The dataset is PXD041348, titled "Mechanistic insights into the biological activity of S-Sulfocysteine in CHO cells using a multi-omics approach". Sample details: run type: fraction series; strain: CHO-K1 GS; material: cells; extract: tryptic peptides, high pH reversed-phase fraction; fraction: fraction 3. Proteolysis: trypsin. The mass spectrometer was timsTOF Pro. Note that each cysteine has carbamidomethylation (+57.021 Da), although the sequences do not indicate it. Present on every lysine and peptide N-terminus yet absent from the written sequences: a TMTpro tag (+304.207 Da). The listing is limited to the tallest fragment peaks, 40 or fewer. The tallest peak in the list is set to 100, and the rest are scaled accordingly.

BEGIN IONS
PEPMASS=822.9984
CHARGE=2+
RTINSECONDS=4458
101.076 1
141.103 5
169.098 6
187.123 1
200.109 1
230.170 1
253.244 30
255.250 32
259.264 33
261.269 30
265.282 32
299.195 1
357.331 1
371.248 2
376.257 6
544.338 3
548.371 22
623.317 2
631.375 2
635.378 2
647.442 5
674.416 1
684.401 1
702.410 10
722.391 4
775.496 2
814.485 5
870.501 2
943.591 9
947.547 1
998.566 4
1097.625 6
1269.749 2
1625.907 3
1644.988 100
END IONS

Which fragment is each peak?
b1 = 376.257, b3 = 544.338, y2 = 548.371, b4 = 631.375, y10²⁺ = 635.378, y3 = 647.442, a5 = 674.416, b5-H2O = 684.401, b5 = 702.410, y4 = 775.496, precursor-NH3²⁺ = 814.485, b7 = 870.501, y6 = 943.591, b8 = 998.566, b9 = 1097.625, y10 = 1269.749, precursor = 1644.988

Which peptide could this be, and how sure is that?
  APASAPAQVPK, 99%